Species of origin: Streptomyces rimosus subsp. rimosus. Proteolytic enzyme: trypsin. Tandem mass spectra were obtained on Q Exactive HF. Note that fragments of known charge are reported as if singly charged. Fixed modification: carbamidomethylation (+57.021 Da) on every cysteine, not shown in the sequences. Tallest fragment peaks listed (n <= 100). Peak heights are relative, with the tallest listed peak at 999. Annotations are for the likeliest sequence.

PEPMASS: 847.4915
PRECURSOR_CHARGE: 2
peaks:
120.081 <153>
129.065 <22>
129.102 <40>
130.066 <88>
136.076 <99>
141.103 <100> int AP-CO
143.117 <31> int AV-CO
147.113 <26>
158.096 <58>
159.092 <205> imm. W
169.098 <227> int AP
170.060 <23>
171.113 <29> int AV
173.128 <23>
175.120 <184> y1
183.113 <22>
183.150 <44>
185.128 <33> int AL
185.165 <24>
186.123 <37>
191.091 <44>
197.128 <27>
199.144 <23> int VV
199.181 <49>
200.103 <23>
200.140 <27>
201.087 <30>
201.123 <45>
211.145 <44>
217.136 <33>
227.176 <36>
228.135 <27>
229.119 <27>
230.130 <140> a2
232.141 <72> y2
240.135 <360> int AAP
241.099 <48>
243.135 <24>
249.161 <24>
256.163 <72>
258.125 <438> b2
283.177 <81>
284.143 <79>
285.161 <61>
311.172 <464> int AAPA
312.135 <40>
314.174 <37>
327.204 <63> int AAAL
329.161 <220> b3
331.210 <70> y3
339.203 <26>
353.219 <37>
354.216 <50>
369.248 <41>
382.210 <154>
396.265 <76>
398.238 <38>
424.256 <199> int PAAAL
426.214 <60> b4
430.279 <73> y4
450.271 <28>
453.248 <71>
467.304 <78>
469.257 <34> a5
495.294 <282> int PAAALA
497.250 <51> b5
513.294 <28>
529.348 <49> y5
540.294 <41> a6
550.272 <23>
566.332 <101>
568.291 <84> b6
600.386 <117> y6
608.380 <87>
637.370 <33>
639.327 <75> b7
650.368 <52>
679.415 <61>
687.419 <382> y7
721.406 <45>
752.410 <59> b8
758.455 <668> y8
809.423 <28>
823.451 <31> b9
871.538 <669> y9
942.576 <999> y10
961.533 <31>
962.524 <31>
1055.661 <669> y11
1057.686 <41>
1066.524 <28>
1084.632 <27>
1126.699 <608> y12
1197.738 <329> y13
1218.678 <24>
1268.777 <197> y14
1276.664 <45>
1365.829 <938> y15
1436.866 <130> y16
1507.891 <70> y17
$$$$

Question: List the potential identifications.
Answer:
* WAAPAAALALASAVVVGR - 0.99

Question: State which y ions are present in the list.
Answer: y1, y2, y3, y4, y5, y6, y7, y8, y9, y10, y11, y12, y13, y14, y15, y16 and y17.